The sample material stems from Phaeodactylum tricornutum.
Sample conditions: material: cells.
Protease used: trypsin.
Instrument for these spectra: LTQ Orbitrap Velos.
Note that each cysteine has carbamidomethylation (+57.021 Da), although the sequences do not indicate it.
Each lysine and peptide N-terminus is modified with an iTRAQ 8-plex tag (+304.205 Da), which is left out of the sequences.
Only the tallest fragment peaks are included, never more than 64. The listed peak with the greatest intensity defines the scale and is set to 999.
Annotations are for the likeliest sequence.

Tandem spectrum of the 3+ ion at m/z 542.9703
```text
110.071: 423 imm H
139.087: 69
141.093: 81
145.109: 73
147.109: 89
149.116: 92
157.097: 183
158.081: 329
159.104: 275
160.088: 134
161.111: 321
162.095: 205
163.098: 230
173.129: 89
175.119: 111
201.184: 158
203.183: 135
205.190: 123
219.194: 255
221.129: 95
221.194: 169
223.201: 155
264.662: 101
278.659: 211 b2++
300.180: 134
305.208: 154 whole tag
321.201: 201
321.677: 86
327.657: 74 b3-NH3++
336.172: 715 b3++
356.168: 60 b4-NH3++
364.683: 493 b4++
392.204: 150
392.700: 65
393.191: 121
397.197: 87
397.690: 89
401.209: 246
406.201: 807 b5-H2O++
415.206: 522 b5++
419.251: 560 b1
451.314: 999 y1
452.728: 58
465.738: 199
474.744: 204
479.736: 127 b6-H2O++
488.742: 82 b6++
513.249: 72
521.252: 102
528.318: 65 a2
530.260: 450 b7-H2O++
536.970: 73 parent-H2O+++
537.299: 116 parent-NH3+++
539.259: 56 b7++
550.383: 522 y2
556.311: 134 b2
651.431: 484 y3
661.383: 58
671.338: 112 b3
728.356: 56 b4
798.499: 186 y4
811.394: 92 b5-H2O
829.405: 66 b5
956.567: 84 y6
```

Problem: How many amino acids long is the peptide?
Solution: The peptide has 9 residues.

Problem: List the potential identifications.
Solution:
  NHDGTFTVK [99%]

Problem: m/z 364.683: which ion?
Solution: Peak m/z 364.683 -> b4++: the first 4 residues (NHDG), charge 2+.